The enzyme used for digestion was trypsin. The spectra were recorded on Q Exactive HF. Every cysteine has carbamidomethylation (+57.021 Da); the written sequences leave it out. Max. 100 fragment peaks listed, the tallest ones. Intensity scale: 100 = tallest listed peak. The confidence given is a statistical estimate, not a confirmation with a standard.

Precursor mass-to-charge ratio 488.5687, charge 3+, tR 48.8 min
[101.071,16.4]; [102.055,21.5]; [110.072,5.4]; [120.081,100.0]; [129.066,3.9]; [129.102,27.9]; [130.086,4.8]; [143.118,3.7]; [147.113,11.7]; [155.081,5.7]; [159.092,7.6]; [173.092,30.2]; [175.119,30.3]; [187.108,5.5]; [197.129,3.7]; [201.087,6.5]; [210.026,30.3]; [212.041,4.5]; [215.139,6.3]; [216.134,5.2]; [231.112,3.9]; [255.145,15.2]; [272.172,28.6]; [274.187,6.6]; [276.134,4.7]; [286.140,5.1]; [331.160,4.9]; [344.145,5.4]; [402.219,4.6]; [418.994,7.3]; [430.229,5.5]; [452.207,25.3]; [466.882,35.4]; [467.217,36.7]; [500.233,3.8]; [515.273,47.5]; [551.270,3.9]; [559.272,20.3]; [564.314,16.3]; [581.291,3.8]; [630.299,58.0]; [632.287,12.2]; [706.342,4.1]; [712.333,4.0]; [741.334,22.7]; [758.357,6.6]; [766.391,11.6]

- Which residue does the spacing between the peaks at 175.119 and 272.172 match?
  The gap is 97.053, which matches proline (P), residue mass 97.053.

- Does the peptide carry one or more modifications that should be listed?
  No, nothing to report.

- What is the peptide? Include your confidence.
  SKDVEFQDGWPR
Match confidence: 99%

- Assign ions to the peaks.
  imm(F) 120.081 | y5 630.299 | y4 515.273 | y1 175.119 | y2 272.172 | y6-NH3 741.334 | imm(E) 102.055 | b5 559.272 | imm(Q) 101.071 | y2-NH3 255.145 | imm(W) 159.092 | y6 758.357 | b4 430.229 | internal DVE 344.145 | b2 216.134 | b3 331.160 | internal FQ 276.134 | b6 706.342